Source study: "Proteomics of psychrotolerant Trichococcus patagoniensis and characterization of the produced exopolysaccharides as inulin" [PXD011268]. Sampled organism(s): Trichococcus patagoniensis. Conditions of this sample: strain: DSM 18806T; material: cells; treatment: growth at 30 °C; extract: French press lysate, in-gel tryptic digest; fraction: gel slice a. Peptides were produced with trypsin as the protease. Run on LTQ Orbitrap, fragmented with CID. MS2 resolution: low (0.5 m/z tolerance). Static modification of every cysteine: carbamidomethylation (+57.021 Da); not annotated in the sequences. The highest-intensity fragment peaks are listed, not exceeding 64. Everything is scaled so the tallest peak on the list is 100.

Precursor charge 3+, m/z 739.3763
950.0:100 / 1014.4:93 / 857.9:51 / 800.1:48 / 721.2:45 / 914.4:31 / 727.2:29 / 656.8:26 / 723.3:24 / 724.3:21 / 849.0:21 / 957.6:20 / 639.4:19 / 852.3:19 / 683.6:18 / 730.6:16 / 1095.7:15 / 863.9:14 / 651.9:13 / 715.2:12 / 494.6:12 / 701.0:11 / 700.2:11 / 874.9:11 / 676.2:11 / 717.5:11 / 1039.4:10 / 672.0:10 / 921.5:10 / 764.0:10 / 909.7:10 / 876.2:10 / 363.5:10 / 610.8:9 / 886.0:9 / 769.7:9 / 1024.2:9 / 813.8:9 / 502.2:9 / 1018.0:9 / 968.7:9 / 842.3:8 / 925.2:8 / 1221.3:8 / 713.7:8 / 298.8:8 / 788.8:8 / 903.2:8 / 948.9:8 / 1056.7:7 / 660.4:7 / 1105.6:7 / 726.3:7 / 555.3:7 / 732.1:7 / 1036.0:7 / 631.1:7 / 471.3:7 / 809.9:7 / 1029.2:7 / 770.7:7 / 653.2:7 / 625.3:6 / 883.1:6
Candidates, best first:
* STEALDMYTALTDSKDLLTK: 90%
Modifications: none
Precursor mass error: +6.4 ppm
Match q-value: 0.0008
Protein: Single-stranded-DNA-specific exonuclease RecJ (C8U37_10923, A0A2T5IKB7)
Position in protein: 393-412
Organism: Trichococcus patagoniensis
Measured neutral mass: 2215.107 Da
Peak annotations:
950.0:100 "y17++" / 1014.4:93 "y18++" / 857.9:51 "y15++" / 800.1:48 "y14++" / 721.2:45 "?" / 914.4:31 "y16++" / 727.2:29 "?" / 656.8:26 "?" / 723.3:24 "?" / 724.3:21 "?" / 849.0:21 "y15-H2O++" / 957.6:20 "?" / 639.4:19 "?" / 852.3:19 "?" / 683.6:18 "?" / 730.6:16 "?" / 1095.7:15 "?" / 863.9:14 "?" / 651.9:13 "?" / 715.2:12 "?" / 494.6:12 "?" / 701.0:11 "?" / 700.2:11 "?" / 874.9:11 "?" / 676.2:11 "?" / 717.5:11 "y6" / 1039.4:10 "?" / 672.0:10 "?" / 921.5:10 "?" / 764.0:10 "?" / 909.7:10 "?" / 876.2:10 "?" / 363.5:10 "?" / 610.8:9 "?" / 886.0:9 "?" / 769.7:9 "?" / 1024.2:9 "?" / 813.8:9 "?" / 502.2:9 "b5" / 1018.0:9 "?" / 968.7:9 "?" / 842.3:8 "?" / 925.2:8 "?" / 1221.3:8 "?" / 713.7:8 "?" / 298.8:8 "?" / 788.8:8 "?" / 903.2:8 "?" / 948.9:8 "?" / 1056.7:7 "?" / 660.4:7 "?" / 1105.6:7 "?" / 726.3:7 "?" / 555.3:7 "?" / 732.1:7 "?" / 1036.0:7 "?" / 631.1:7 "?" / 471.3:7 "?" / 809.9:7 "?" / 1029.2:7 "?" / 770.7:7 "?" / 653.2:7 "y12++" / 625.3:6 "?" / 883.1:6 "?"